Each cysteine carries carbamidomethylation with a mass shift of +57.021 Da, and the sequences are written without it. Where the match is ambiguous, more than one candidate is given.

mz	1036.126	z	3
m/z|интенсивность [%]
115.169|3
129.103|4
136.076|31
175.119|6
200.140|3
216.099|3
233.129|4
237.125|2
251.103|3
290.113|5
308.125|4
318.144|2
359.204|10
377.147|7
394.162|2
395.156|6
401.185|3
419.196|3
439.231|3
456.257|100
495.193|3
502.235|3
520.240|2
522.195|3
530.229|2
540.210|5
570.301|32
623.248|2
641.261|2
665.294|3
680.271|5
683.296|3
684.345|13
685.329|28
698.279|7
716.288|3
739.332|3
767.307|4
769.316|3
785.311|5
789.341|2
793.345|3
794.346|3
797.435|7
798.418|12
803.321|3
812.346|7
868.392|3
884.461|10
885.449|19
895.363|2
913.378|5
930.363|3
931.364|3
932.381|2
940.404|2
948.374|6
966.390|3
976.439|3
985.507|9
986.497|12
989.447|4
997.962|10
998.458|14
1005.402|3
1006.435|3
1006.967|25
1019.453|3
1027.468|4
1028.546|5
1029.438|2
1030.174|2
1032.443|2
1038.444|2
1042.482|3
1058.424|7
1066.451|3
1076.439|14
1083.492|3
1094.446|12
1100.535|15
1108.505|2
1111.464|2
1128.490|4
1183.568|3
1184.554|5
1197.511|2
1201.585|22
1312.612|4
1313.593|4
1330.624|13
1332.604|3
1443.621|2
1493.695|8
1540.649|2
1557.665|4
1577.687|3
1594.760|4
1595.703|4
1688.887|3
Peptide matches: {"GSYSYGTSYGAPYGTTYETNTSIN(+0.98)NPPSR": "75%", "GSYSYGTSYGAPYGTTYETN(+0.98)TSINNPPSR": "15%"}
Neutral mass: 3105.356 Da
What each peak is for the first candidate: 136.08 (imm(Y)); 175.12 (y1); 216.10 (internal-TN); 251.10 (internal-SY); 290.11 (b3-H2O); 308.13 (b3); 318.14 (internal-PYG); 359.20 (y3); 377.15 (b4-H2O); 394.16 (internal-TYE); 395.16 (b4); 419.20 (internal-PYGT); 439.23 (y4-NH3); 456.26 (y4); 520.24 (internal-PYGTT); 540.21 (b5-H2O); 570.30 (y5); 685.33 (y6); 698.28 (b7-H2O); 716.29 (b7); 785.31 (b8-H2O); 798.42 (y7); 803.32 (b8); 868.39 (y16-NH3++); 885.45 (y8); 948.37 (b9-H2O); 966.39 (b9); 986.50 (y9); 997.96 (y18-H2O++); 998.46 (y18-NH3++); 1005.40 (b10-H2O); 1006.97 (y18++); 1042.48 (y19++); 1066.45 (a11); 1076.44 (b11-H2O); 1094.45 (b11); 1100.54 (y10); 1183.57 (y11-H2O); 1184.55 (y11-NH3); 1201.59 (y11); 1312.61 (y12-H2O); 1313.59 (y12-NH3); 1330.62 (y12); 1493.70 (y13); 1594.76 (y14)

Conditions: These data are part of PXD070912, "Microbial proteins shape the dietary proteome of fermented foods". Sample details: material: tempeh; extract: SDS lysate, S-Trap tryptic peptides. Digestion: trypsin. MS/MS on Orbitrap Exploris 480, fragmentation by HCD.